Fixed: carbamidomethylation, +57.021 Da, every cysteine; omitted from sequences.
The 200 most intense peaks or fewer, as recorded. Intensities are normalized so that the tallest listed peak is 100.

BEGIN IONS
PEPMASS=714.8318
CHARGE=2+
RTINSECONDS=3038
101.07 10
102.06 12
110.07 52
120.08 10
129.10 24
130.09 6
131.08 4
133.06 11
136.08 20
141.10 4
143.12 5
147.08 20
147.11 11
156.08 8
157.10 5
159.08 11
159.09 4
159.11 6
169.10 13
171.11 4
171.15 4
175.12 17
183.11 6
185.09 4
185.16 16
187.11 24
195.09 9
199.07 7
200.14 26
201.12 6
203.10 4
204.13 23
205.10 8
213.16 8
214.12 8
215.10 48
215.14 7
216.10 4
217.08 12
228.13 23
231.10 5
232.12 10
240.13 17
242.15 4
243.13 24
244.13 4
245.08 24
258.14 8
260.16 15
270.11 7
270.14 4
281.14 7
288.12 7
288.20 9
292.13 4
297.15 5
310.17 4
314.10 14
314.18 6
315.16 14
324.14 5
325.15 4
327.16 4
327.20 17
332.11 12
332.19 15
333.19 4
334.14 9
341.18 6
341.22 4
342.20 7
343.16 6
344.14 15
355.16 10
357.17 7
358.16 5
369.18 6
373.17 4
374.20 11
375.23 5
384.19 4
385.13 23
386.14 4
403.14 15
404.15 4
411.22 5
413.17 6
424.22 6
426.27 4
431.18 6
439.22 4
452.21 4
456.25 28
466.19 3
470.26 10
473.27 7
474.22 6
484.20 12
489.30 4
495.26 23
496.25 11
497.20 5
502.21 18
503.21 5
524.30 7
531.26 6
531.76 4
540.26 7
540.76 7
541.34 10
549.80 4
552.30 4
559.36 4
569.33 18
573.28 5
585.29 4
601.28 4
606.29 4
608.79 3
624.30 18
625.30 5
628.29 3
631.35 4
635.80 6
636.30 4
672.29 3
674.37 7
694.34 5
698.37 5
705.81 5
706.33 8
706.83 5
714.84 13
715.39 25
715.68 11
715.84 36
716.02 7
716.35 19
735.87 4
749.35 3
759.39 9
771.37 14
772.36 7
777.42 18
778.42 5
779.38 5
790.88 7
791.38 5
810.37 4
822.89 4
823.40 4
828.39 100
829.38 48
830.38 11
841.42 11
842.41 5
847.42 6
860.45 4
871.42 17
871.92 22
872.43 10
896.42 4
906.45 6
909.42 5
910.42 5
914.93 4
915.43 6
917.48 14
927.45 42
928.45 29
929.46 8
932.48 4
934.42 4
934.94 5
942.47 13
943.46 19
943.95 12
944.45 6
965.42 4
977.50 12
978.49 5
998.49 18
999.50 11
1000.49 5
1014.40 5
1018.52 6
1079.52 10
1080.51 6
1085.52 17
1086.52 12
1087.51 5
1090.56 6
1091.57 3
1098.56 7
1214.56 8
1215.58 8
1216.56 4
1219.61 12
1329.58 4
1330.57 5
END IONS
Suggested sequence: VDQ(deam)SAVGFEYQGK
How sure: 99%
Formula: C63H93N15O23 | Monoisotopic mass: 1427.6569 Da | Precursor mass error: -5.5 ppm | Cleavages seen: 11 of 12 | Source protein: Src substrate cortactin (CTTN, Q14247) | Protein positions: 132-144 | Protein's organism: Homo sapiens | Residues whose order the peaks leave open: V1-D2
Fragment matches:
101.07 → Q immonium
102.06 → E immonium
120.08 → F immonium
129.10 → y1-H2O
130.09 → y1-NH3
136.08 → Y immonium
147.11 → y1
187.11 → a2
204.13 → y2
215.10 → b2
228.13 → int AVG
240.13 → int SAV-H2O
258.14 → int SAV
270.11 → int Q(deam)SA-H2O
288.12 → int Q(deam)SA
314.10 → int DQ(deam)S-H2O
314.18 → y3-H2O
315.16 → y3-NH3
332.11 → int DQ(deam)S
332.19 → y3
334.14 → int GFE
344.14 → b3
403.14 → int DQ(deam)SA
404.15 → int DQ(deam)SA M+1
413.17 → b4-H2O
431.18 → b4
474.22 → a5
484.20 → b5-H2O
495.26 → y4
497.20 → int GFEY
502.21 → b5
503.21 → b5 M+1
601.28 → b6
606.29 → y5-H2O
624.30 → y5
625.30 → y5 M+1
706.33 → p-NH3^2
706.83 → p-NH3^2 M+1
771.37 → y6
810.37 → y7-H2O
828.39 → y7
829.38 → y7 M+1
830.38 → y7 M+2
927.45 → y8
928.45 → y8 M+1
929.46 → y8 M+2
998.49 → y9
999.50 → y9 M+1
1085.52 → y10
1086.52 → y10 M+1
1214.56 → y11

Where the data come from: Sample origin: Homo sapiens. Digestion: trypsin. These are HCD spectra acquired on Q Exactive.